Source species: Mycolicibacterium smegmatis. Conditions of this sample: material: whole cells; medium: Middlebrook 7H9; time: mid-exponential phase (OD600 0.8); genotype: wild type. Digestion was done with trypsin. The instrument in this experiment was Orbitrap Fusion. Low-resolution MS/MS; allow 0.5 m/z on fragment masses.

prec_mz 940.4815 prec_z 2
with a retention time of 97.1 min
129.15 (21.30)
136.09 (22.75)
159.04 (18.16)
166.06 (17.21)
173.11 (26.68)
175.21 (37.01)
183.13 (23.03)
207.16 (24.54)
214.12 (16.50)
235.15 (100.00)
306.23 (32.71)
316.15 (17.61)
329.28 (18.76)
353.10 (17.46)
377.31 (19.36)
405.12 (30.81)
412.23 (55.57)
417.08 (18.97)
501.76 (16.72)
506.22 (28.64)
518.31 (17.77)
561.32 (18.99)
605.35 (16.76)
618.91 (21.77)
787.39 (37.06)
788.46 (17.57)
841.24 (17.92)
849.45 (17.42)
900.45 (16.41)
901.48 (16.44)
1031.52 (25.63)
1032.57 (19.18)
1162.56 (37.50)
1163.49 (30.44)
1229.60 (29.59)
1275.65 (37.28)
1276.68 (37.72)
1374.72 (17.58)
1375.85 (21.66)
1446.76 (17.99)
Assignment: SLPHAVLMMIPEAWER (confidence 0.99)
Elemental formula: C85H134N22O22S2; Calculated monoisotopic mass: 1878.9484 Da; Precursor error: +0.0 ppm; Bonds covered: 8 of 15; Observed mass: 1878.948 Da; Residues whose order the peaks leave open: S1-A5, P11-E12, A13-E15
Interpreted peaks: imm W 159.04, a2 173.11, y1 175.21, b2-H2O 183.13, b5 506.22, y4 561.32, b6 605.35, y6 787.39, y6 13C 788.46, b8 849.45, y7 900.45, y8 1031.52, y8 13C 1032.57, y9 1162.56, y9 13C 1163.49, y10 1275.65, y10 13C 1276.68, y11 1374.72